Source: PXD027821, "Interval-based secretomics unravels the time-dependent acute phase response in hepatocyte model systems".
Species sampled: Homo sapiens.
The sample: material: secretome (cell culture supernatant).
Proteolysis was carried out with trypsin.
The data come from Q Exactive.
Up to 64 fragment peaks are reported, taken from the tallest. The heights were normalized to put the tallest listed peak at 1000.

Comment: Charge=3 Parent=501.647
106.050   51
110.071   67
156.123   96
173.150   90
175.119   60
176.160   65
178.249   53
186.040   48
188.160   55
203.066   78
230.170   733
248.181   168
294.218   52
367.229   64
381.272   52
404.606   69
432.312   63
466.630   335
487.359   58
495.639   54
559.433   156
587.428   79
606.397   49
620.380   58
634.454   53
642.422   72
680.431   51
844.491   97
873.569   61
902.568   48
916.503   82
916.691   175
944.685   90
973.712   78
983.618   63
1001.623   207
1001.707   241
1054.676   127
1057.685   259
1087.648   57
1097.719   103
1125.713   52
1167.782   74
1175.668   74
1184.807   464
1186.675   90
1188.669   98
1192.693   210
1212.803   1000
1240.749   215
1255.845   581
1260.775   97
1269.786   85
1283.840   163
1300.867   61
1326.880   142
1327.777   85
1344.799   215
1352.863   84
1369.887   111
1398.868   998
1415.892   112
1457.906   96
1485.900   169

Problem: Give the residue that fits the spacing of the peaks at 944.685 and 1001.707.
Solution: The observed gap, 57.022, agrees with the residue mass of glycine (G), 57.021.

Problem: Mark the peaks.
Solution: 106.050 [y1], 916.503 [y7], 587.428 [b1], 294.218 [b1 2+], 944.685 [b2], 1001.707 [b3], 1212.803 [b5], 1283.840 [b6], 642.422 [b6 2+], 203.066 [y2-NH3], 559.433 [a1], 916.691 [a2], 973.712 [a3], 1184.807 [a5], 1255.845 [a6], 495.639 [precursor-H2O 3+], 230.170 [cleaved tag]

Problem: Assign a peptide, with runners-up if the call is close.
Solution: [TMT6plex]-K[TMT6plex]K[TMT6plex]GPNANS (almost certain, 99%)

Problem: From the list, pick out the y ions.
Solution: y1 and y7.

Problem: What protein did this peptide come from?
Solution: Ubiquitin-like FUBI-ribosomal protein eS30 fusion protein (FAU, P62861), residues 126 to 133.

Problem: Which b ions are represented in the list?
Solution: b1, b2, b3, b5 and b6.

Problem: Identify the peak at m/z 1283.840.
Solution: m/z 1283.840 is identified as b6, representing the first 6 residues (KKGPNA), charge 1+.